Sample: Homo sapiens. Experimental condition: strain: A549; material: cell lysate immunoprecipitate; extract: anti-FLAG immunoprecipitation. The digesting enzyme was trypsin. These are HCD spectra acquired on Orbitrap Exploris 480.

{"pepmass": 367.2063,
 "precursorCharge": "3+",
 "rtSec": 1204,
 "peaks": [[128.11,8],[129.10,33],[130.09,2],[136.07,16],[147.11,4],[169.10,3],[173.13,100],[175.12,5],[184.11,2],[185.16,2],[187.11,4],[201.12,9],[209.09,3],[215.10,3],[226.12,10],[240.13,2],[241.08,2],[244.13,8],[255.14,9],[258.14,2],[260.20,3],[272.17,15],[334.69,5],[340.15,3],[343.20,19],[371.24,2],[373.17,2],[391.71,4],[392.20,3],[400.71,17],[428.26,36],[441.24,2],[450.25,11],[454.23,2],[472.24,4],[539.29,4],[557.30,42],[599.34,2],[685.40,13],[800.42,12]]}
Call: SIVDKEGVPR - 0.99
Elemental formula: C47H82N14O16
Intensity explained: 78%
Bonds covered: 8 of 9
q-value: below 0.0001
Neutral mass: 1098.597 Da
Order not shown by the fragments: S1-I2
Annotation: a2 (173.13), y5 (557.30), y4 (428.26), y6++ (343.20), y7++ (400.71), y2 (272.17), y6 (685.40), y7 (800.42), y8++ (450.25), b2 (201.12), y2-NH3 (255.14), DK internal (244.13), y1 (175.12), y6-NH3++ (334.69), VD-CO internal (187.11), y5-H2O (539.29), y7-H2O++ (391.71), VDKE internal (472.24), VD internal (215.10), y7-NH3++ (392.20), y8-H2O++ (441.24), DKE internal (373.17), KE-H2O internal (240.13), y3 (371.24), KE internal (258.14)